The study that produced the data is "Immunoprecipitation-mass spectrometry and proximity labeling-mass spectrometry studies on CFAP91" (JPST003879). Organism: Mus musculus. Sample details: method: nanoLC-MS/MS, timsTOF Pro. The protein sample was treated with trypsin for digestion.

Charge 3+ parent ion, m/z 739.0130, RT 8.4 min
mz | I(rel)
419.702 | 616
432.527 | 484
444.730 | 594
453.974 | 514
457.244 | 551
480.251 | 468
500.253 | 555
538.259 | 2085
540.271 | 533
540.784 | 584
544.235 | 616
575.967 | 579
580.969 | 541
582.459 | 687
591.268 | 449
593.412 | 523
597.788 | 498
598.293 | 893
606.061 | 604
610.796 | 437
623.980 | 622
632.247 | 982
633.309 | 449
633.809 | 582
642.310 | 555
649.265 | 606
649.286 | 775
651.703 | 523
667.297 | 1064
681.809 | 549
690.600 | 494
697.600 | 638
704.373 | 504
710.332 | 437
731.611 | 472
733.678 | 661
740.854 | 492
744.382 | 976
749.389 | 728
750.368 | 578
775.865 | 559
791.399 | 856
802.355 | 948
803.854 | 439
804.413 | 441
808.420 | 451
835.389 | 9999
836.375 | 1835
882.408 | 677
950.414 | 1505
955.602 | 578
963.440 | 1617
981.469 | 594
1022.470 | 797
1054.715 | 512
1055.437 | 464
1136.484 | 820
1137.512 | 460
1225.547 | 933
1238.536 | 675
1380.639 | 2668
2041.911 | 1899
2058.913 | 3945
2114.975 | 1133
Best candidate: (+57.02)-VDQVLHTQTDADPAEEYAR - 40%; else VD(+57.02)QVLHTQTDADPAEEYAR - 20%; else VDQVLH(+57.02)TQTDADPAEEYAR - 5%
Marked peaks, assuming the first:
- int LHTQ, 480.251
- y4, 538.259
- b9^2, 540.271
- b10^2, 597.788
- b11^2, 633.309
- b11^2 13C, 633.809
- y5-H2O, 649.286
- y5, 667.297
- b12-H2O^2, 681.809
- b6, 749.389
- y14^2, 802.355
- y7, 835.389
- y8, 950.414
- y17-H2O^2, 963.440
- y10, 1136.484
- b12, 1380.639
- y18-NH3, 2041.911
- y18, 2058.913